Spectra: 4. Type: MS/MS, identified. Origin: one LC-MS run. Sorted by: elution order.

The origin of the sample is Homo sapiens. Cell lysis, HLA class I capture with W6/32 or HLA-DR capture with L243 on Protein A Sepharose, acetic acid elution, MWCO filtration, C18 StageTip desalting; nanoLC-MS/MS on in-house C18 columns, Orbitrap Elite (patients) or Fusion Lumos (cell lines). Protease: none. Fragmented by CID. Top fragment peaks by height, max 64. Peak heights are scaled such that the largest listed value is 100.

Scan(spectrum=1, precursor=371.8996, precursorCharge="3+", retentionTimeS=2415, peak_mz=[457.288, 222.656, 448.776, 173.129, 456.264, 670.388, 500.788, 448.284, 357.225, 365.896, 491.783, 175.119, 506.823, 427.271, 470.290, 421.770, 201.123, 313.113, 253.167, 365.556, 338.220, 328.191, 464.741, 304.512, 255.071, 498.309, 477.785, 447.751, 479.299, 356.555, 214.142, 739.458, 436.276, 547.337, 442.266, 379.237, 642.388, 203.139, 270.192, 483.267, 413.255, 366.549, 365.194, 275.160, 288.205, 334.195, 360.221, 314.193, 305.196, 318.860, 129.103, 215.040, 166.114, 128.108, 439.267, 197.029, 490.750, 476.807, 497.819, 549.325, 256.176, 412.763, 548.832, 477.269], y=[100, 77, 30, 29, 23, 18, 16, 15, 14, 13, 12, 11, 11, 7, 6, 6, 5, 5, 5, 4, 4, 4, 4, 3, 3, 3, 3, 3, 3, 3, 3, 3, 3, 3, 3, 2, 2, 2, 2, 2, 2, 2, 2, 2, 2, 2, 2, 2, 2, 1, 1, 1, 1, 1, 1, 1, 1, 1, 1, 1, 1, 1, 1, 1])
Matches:
#1 TVALREIRR (prob. 0.99)
Neutral mass: 1112.677 Da
Order taken from the database: L4-E6
Annotation:
175.119: y1 +R
166.114: y2++ +R
222.656: y3++ +I
421.770: y6++ +LRE
457.288: y7++ +A
305.196: y7+++
506.823: y8++ +V
338.220: y8+++
201.123: b2 +TV
670.388: b6
470.290: b8++ +IR
314.193: y2-NH3
214.142: y3-NH3++
412.763: y6-H2O++
413.255: y6-NH3++
448.284: y7-H2O++
448.776: y7-NH3++
497.819: y8-H2O++
498.309: y8-NH3++
173.129: a2
365.896: prec-H2O+++
270.192: int(LR)

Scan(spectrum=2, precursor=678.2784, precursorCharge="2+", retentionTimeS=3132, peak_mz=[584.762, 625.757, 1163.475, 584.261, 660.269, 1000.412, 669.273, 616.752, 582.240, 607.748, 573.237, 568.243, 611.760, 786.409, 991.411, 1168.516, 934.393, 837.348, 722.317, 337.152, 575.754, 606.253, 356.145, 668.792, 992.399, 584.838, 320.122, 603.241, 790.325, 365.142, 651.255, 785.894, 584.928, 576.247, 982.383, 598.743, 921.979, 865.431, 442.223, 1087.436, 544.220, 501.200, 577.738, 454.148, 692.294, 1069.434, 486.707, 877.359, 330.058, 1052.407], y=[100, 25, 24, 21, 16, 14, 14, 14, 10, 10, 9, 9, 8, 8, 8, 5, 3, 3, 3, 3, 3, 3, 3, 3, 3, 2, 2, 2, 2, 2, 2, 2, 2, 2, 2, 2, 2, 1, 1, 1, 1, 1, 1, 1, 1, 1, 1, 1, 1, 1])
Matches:
#1 SGGYGGSRDYYSS (prob. 0.99)
Neutral mass: 1354.542 Da
Order taken from the database: S1-G2, S7-R8
Annotation:
356.145: y3 +YSS
877.359: y7
934.393: y8 +G
991.411: y9 +G
577.738: y10++ +Y
606.253: y11++ +G
365.142: b4
722.317: b8
837.348: b9 +D
1000.412: b10 +Y
1163.475: b11 +Y
582.240: b11++
625.757: b12++ +S
501.200: y4-H2O
573.237: b11-H2O++
616.752: b12-H2O++
337.152: a4
669.273: prec-H2O++

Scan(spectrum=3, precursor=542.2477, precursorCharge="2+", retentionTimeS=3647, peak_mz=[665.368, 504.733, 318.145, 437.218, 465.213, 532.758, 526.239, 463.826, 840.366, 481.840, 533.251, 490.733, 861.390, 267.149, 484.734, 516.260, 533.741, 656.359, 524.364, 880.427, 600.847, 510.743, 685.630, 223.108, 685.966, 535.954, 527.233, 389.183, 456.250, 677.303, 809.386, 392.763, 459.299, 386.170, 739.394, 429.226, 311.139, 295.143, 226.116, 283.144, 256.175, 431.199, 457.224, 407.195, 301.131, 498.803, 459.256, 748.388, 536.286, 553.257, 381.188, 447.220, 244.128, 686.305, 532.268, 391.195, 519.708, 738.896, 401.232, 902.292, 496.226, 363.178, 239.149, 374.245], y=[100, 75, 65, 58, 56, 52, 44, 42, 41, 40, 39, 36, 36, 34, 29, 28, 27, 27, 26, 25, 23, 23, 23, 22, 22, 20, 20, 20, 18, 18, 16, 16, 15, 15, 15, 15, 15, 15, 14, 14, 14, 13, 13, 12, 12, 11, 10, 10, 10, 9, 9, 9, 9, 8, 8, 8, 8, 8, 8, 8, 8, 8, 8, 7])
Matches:
#1 DKYHPGYFG (prob. 0.95)
Neutral mass: 1082.481 Da
Order taken from the database: H4-G6
Annotation:
223.108: y2 +FG
386.170: y3 +Y
677.303: y6 +HPG
840.366: y7 +Y
484.734: y8++ +K
244.128: b2 +DK
407.195: b3 +Y
861.390: b7
431.199: b7++
504.733: b8++ +F
226.116: b2-H2O
389.183: b3-H2O
526.239: b4-H2O
318.145: int(PGY)
429.226: int(KYH)
465.213: int(PGYF)

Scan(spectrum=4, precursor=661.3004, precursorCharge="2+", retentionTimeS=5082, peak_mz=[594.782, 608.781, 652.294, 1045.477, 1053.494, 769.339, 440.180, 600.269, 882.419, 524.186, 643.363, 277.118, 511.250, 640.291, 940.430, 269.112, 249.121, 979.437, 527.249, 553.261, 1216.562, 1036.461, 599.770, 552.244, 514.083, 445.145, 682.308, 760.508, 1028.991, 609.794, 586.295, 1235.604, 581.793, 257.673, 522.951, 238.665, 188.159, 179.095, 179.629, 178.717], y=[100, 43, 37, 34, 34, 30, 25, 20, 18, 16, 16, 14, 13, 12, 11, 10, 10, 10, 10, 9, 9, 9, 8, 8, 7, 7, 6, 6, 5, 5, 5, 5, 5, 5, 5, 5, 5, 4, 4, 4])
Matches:
#1 FEYIEENKYS (prob. 0.98)
Neutral mass: 1320.586 Da
Order taken from the database: F1-E2, N7-K8
Annotation:
269.112: y2 +YS
511.250: y4 +NK
640.291: y5 +E
769.339: y6 +E
882.419: y7 +I
1045.477: y8 +Y
277.118: b2 +FE
440.180: b3 +Y
553.261: b4 +I
682.308: b5 +E
1053.494: b8 +ENK
527.249: b8++
1216.562: b9 +Y
608.781: b9++
1036.461: b8-NH3
599.770: b9-H2O++
600.269: b9-NH3++
249.121: a2
652.294: prec-H2O++